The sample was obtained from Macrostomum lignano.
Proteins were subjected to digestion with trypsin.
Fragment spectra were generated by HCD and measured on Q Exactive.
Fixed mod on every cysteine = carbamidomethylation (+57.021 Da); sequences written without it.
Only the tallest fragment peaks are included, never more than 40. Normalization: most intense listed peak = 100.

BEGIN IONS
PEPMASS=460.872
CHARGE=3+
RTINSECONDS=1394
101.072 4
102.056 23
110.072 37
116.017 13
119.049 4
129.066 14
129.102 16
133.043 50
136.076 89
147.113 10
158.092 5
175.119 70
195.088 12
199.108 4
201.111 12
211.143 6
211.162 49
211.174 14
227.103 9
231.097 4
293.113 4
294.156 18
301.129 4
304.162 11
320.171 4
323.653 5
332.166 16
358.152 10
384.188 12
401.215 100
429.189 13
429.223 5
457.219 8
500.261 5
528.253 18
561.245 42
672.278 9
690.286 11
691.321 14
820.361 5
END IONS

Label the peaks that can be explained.
175.119 (y1 +R) | 304.162 (y2 +E) | 401.215 (y3 +P) | 201.111 (y3++) | 561.245 (y4 +C) | 690.286 (y5 +E) | 294.156 (b3 +VGH) | 457.219 (b4 +Y) | 528.253 (b5 +A) | 691.321 (b6 +Y) | 820.361 (b7 +E) | 158.092 (y1-NH3) | 384.188 (y3-NH3) | 672.278 (y5-H2O) | 129.102 (a2) | 429.223 (a4) | 500.261 (a5) | 195.088 (internal-GH) | 199.108 (internal-PE-CO) | 227.103 (internal-PE) | 293.113 (internal-YE) | 301.129 (internal-HY) | 358.152 (internal-GHY) | 429.189 (internal-GHYA) | 102.056 (imm. E) | 110.072 (imm. H) | 133.043 (imm. C(cam)) | 136.076 (imm. Y)

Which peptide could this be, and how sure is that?
VGHYAYECPER (99%)

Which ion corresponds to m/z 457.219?
m/z 457.219 is labelled b4, which refers to the first 4 residues (VGHY), charge 1+.

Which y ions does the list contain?
y1, y2, y3, y4 and y5.

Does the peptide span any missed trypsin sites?
Zero.